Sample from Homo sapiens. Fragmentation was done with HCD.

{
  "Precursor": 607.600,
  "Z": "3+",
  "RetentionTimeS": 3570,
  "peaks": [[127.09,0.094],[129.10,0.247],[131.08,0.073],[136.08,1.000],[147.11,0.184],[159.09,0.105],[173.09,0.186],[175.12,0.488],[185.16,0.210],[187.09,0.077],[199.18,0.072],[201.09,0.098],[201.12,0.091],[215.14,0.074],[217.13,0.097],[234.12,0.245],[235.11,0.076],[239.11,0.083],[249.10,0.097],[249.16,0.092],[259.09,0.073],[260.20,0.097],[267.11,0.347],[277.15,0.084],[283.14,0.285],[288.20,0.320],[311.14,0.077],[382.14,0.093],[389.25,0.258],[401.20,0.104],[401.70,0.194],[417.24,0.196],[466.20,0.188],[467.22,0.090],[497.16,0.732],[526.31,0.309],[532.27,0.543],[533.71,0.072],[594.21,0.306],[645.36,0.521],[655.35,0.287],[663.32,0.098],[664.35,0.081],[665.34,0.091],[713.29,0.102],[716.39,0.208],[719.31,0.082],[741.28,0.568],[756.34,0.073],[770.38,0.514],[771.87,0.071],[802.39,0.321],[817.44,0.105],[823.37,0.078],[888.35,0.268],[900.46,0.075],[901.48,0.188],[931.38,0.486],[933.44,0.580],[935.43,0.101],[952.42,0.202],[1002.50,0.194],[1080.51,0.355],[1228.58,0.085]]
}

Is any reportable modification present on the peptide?
No reportable modification.

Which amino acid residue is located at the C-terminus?
That is arginine (R).

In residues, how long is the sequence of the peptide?
The peptide has 14 residues.

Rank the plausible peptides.
HEDDPFFYDEHTLR - 99%

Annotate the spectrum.
136.08 [immonium Y]; 175.12 [y1]; 215.14 [internal TL]; 239.11 [a2]; 249.10 [b2-H2O]; 267.11 [b2]; 283.14 [internal FY-CO]; 288.20 [y2]; 311.14 [internal FY]; 382.14 [b3]; 389.25 [y3]; 467.22 [y7 2+]; 497.16 [b4]; 526.31 [y4]; 594.21 [b5]; 655.35 [y5]; 713.29 [a6]; 741.28 [b6]; 770.38 [y6]; 888.35 [b7]; 933.44 [y7]; 1080.51 [y8]

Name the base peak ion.
m/z 136.08 is assigned as immonium Y, that is, the immonium ion of tyrosine.

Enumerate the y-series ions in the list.
y1, y2, y3, y4, y5, y6, y7 and y8.